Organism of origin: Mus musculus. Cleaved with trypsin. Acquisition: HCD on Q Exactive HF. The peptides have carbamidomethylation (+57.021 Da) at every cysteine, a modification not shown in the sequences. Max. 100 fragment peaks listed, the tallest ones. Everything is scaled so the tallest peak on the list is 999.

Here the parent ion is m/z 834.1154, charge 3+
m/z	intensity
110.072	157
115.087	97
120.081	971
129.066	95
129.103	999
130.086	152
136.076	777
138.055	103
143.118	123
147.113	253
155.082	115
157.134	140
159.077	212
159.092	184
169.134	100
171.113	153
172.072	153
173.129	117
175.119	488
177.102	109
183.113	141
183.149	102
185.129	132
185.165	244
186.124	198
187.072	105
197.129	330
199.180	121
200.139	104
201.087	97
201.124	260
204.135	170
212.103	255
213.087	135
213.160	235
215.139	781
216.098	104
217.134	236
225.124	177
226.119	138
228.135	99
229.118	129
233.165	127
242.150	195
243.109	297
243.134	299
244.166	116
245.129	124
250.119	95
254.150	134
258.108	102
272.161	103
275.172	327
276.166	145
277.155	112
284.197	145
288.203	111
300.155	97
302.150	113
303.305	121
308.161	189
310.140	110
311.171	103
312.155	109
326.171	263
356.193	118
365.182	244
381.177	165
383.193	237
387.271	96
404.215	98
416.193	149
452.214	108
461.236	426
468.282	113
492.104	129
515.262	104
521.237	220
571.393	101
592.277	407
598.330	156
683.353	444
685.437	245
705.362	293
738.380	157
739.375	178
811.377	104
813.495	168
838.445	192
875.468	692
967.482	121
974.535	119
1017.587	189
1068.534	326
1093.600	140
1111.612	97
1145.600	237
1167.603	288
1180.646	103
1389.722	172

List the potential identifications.
1. ELTGLGNALKNPFGNVGLLMGEAGK (99%)

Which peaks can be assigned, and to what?
147.11 = y(1) | 204.14 = y(2) | 275.17 = y(3) | 404.22 = y(4) | 461.24 = y(5) | 592.28 = y(6) | 705.36 = y(7) | 875.47 = y(9) | 974.54 = y(10) | 1145.60 = y(12) | 1389.72 = y(14) | 243.13 = b(2) | 1111.61 = b(11) | 129.10 = y(1)-H2O | 130.09 = y(1)-NH3 | 186.12 = y(2)-H2O | 225.12 = b(2)-H2O | 326.17 = b(3)-H2O | 383.19 = b(4)-H2O | 738.38 = b(8)-H2O | 1093.60 = b(11)-H2O | 215.14 = a(2) | 228.14 = internal GLG | 243.11 = internal GNA | 254.15 = internal LTG-H2O | 258.11 = internal GEA | 272.16 = internal LTG | 284.20 = internal GLL | 302.15 = internal PFG | 356.19 = internal LGNA | 416.19 = internal NPFG | 515.26 = internal PFGNV | 120.08 = Imm-F

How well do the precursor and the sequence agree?
The m/z should be 834.1125 in theory, so the error is +3.5 ppm.